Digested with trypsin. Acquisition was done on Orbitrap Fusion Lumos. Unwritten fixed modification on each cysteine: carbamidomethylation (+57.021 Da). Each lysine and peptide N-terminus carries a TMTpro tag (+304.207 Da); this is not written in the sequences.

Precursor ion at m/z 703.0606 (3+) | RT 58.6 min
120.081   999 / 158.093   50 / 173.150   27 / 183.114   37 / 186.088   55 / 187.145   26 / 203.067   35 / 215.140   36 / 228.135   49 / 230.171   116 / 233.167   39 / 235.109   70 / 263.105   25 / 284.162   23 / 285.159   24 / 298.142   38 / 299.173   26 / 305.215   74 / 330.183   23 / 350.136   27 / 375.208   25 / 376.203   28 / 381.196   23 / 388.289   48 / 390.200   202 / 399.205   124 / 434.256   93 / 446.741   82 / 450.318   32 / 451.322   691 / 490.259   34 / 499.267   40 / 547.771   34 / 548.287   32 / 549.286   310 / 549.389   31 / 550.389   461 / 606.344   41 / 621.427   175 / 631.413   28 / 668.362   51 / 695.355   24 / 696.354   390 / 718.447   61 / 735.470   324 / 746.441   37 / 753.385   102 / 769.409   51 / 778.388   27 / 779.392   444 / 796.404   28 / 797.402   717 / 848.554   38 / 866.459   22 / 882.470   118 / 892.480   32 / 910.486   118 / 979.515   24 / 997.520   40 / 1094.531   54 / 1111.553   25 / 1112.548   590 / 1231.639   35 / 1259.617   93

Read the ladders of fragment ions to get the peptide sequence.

For precursor m/z 703.0606 and charge 3+: neutral mass 2106.160 Da.

y ions: C-terminus first, starting mass water plus a proton (19.018):
y1 451.322: +432.304 = K(+304.21)
y2 550.389: +99.067 = V
y3 621.427: +71.038 = A
y4 735.470: +114.043 = N
y5 848.554: +113.084 = L/I
Spacing between the final y ion and MH+: 1258.61 = an unresolved gap

b series read N-terminus first; origin at a proton (1.007):
b1 434.256: +433.249 = E with the terminal +304.21
b2 549.286: +115.030 = D
b3 696.354: +147.068 = F
b4 797.402: +101.048 = T
b5 910.486: +113.084 = L/I
b6 997.520: +87.034 = S
b7 1112.548: +115.028 = D
b8 1259.617: +147.069 = F

The matching sequence is EDFTLSDFINAVK, which has a calculated mass of 2106.149 Da. Note that the steps do not separate L from I.

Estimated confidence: 0.99
Ion assignments: {"120.08": "immonium F", "158.09": "int NA-CO", "186.09": "int NA", "187.15": "int TL-CO", "203.07": "int SD", "215.14": "int TL", "228.14": "int IN", "235.11": "int DF-CO", "263.11": "int DF", "285.16": "int NAV", "299.17": "int INA", "305.22": "whole tag", "350.14": "int SDF", "434.26": "b1", "451.32": "y1", "549.29": "b2", "550.39": "y2", "621.43": "y3", "668.36": "a3", "696.35": "b3", "718.45": "y4-NH3", "735.47": "y4", "769.41": "a4", "779.39": "b4-H2O", "797.40": "b4", "848.55": "y5", "892.48": "b5-H2O", "910.49": "b5", "979.52": "b6-H2O", "997.52": "b6", "1094.53": "b7-H2O", "1112.55": "b7", "1259.62": "b8"}